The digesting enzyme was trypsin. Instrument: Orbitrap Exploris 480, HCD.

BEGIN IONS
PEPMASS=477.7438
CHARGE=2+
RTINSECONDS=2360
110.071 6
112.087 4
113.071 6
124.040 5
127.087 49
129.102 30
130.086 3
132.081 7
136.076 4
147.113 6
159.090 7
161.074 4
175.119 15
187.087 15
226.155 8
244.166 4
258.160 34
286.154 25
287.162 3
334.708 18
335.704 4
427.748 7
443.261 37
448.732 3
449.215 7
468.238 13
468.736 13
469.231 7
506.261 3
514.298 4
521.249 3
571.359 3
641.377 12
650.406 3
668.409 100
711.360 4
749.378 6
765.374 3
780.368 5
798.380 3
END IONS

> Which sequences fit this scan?
RSPFYER
P(correct): 90%

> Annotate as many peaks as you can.
imm. R-NH3 (112.087), imm. Y (136.076), y_1 (175.119), y_2-H2O (286.154), y_3-H2O (449.215), prec-H2O++ (468.736), prec-NH3++ (469.231), y_5 (711.360), b_6 (780.368), y_6 (798.380)

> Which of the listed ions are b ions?
b6.

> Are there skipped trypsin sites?
The peptide has 1, after R1.

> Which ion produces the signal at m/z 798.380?
Ion y_6 is the peak at m/z 798.380: the last 6 residues (SPFYER), charge 1+.